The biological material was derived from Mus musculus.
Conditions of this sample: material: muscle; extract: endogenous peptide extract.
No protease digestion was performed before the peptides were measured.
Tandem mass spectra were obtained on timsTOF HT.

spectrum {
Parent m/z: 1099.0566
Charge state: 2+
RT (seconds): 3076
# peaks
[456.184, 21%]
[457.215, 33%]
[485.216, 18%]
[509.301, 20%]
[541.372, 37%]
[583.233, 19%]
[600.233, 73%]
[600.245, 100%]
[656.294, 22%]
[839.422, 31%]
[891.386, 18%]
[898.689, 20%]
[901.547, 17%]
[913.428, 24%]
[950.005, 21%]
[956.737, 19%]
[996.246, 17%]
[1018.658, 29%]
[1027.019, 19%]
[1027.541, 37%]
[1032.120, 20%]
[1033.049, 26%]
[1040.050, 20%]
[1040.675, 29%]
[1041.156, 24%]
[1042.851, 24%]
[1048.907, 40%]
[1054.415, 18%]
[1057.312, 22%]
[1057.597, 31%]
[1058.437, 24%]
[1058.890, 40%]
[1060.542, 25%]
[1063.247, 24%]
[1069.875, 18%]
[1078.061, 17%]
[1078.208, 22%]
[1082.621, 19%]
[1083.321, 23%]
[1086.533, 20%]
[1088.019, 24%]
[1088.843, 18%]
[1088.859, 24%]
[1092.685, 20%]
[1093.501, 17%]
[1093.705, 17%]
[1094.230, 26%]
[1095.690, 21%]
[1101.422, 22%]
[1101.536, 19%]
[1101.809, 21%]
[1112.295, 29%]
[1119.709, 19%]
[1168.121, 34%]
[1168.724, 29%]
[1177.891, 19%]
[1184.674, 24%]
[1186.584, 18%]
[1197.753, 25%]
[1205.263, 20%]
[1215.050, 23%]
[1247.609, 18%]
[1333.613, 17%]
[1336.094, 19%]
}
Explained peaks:
| m/z | ion |
|---|---|
| 485.216 | b5 |
| 541.372 | y5 |
| 600.245 | b6 |
| 950.005 | y17++ |
| 1027.019 | y19++ |
| 1057.597 | y10 |
Possible peptides:
  SGPGWDPVTGWGTPNFPALLK 90%
Mods: none; Molecular formula: C104H149N25O28; Precursor error: -0.8 ppm; Explained intensity: 14%; Observed mass: 2196.099 Da; Order not shown by the fragments: S1-G2, P3-G4, P7-W11, G12-F16, P17-K21